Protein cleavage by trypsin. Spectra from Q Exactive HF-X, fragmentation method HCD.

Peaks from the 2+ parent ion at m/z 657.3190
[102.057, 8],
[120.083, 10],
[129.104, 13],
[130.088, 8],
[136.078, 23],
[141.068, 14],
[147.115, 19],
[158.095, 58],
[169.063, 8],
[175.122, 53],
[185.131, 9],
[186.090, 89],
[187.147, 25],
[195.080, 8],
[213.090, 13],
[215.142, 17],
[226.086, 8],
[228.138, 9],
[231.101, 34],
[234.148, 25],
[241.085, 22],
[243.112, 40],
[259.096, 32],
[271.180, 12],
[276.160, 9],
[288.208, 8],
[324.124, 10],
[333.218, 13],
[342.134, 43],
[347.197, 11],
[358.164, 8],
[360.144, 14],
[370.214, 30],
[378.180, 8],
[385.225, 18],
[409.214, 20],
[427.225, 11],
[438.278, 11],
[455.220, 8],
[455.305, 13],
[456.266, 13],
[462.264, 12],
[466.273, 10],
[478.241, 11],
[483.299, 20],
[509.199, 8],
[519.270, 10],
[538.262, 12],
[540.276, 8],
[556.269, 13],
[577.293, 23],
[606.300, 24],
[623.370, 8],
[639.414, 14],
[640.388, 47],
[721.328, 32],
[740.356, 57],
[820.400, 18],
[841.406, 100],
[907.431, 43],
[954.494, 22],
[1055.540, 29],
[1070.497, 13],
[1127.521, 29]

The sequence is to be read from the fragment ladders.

Since the precursor at m/z 657.3190 has charge 2+, its neutral mass is 1312.623 Da.

y fragments, read from the C-terminus, starting with one water and one proton (19.018):
y1 147.115: +128.097 = K
y2 234.148: +87.033 = S
y3 333.218: +99.070 = V
y4 462.264: +129.046 = E
y5 577.293: +115.029 = D
y6 740.356: +163.063 = Y
y7 841.406: +101.050 = T
y8 954.494: +113.088 = L/I
y9 1055.540: +101.046 = T
Last y -> MH+ (whole peptide): 258.09 = possibly E + E

From the N-terminus, the b series, with one proton (1.007) as its origin:
b2 259.096: +258.089 = possibly E + E
b3 360.144: +101.048 = T

Combined: [gap 258.089]TLTYDEVSK. These steps give only the mass of each gap. Leu and Ile weigh the same, so both are written L.

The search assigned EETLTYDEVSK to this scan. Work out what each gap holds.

Gap 258.089 -> EE (258.085)
Calculated mass 1312.603 Da; observed 1312.623 Da.

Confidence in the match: high
Peak identities:
- 102.06: a1
- 129.10: y1-H2O
- 130.09: y1-NH3
- 136.08: imm. Y
- 147.12: y1
- 231.10: a2
- 234.15: y2
- 241.09: b2-H2O
- 259.10: b2
- 333.22: y3
- 342.13: b3-H2O
- 360.14: b3
- 455.22: b4-H2O
- 462.26: y4
- 509.20: int. TYDE
- 519.27: y9-H2O(2+)
- 556.27: b5-H2O
- 577.29: y5
- 740.36: y6
- 841.41: y7
- 954.49: y8
- 1055.54: y9
Likely co-fragmented peptide: NAGYSVDGAMAEK, charge 2, m/z 656.81; its peaks: b2 186.09, b3 243.11, y2 276.16, y3 347.20, y4 478.24, y6 606.30, y7 721.33, y8 820.40, y9 907.43, y10 1070.50, y11 1127.52